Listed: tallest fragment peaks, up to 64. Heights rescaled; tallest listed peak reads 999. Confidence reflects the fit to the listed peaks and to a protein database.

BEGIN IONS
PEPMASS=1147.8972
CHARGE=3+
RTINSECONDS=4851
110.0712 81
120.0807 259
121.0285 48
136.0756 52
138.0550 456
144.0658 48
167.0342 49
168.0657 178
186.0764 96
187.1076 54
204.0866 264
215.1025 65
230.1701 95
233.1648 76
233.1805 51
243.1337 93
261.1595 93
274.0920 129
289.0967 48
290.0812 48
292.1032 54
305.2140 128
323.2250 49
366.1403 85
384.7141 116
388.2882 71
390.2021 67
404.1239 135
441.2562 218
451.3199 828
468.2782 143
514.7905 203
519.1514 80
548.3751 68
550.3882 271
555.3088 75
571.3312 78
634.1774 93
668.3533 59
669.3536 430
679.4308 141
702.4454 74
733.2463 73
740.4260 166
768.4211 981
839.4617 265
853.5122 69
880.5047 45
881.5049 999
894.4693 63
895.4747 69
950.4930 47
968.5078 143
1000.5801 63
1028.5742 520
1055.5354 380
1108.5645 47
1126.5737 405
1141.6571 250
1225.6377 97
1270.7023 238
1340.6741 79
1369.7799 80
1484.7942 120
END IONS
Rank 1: [TMTpro]-YSNVIFLEVDVDDC[Carbamidomethyl]QDVASEC[Carbamidomethyl]EVK[TMTpro] (confidence 99%)
PTMs: a TMTpro tag on the N-terminus, carbamidomethylation on C14, carbamidomethylation on C21 and a TMTpro tag on K24
Elemental formula: C136[13C]14H235N31[15N]4O52S2
Calculated monoisotopic mass: 3440.6613 Da
Bond coverage: 19 of 23
Source protein: Thioredoxin (TXN, P10599)
Location: 49-72
Protein's organism: Homo sapiens
Measured neutral mass: 3440.670 Da
Marked peaks: 120.0807 (immonium F); 136.0756 (immonium Y); 187.1076 (internal VD-CO); 215.1025 (internal VD); 233.1648 (internal IF-CO); 243.1337 (internal LE); 261.1595 (internal IF); 289.0967 (internal C[Carbamidomethyl]Q); 290.0812 (internal EC[Carbamidomethyl]); 305.2140 (tag ion); 390.2021 (internal FLE); 404.1239 (internal DC[Carbamidomethyl]Q); 451.3199 (y1+); 468.2782 (b1+); 519.1514 (internal DDC[Carbamidomethyl]Q); 550.3882 (y2+); 555.3088 (b2+); 669.3536 (b3+); 679.4308 (y3+); 740.4260 (a4+); 768.4211 (b4+); 839.4617 (y4+); 853.5122 (a5+); 881.5049 (b5+); 950.4930 (y5-H2O+); 968.5078 (y5+); 1000.5801 (a6+); 1028.5742 (b6+); 1055.5354 (y6+); 1108.5645 (y7-H2O+); 1126.5737 (y7+); 1141.6571 (b7+); 1225.6377 (y8+); 1270.7023 (b8+); 1340.6741 (y9+); 1369.7799 (b9+); 1484.7942 (b10+)

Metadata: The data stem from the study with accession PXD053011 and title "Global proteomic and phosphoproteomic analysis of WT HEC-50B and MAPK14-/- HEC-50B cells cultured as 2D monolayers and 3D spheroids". Material from Homo sapiens was analysed. Experimental condition: strain: HEC-50B; material: cells; time: 12 days culture; extract: phosphopeptides (Fe-NTA enrichment); mixed conditions: wild type and MAPK14 knockout, 2D monolayer and 3D spheroid; fraction: 1. Peptides were produced with trypsin as the protease. Run on Orbitrap Exploris 480, fragmented with HCD.